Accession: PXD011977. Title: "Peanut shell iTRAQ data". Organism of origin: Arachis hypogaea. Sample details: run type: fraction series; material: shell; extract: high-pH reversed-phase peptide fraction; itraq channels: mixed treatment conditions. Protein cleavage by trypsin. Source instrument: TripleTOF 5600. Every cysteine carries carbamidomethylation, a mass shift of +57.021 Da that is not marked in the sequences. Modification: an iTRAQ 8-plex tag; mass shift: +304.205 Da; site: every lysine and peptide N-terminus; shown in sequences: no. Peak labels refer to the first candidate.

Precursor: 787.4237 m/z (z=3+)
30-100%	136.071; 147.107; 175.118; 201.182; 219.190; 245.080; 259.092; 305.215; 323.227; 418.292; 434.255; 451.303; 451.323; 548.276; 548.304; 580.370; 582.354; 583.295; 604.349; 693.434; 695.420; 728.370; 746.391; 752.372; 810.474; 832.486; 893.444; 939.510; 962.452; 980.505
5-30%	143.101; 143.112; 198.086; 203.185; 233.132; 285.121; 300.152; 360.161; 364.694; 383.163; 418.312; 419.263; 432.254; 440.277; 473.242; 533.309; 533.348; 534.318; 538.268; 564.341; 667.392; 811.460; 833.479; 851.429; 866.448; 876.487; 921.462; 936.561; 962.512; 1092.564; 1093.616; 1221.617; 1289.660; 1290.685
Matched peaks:
ion	m/z
y1	451.323
y2	582.354
y4	810.474
y5	939.510
b1	434.255
b2	548.304
b4	746.391
b6	980.505
b8	1221.617
b9-H2O	1290.685
int DIM	360.161
whole tag	305.215
Best hit: ENPTFSLQSIEDIMK (99%)
Molecular formula: C90[13C]14H170N24[15N]2O33S
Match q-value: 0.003
Precursor neutral mass: 2359.249 Da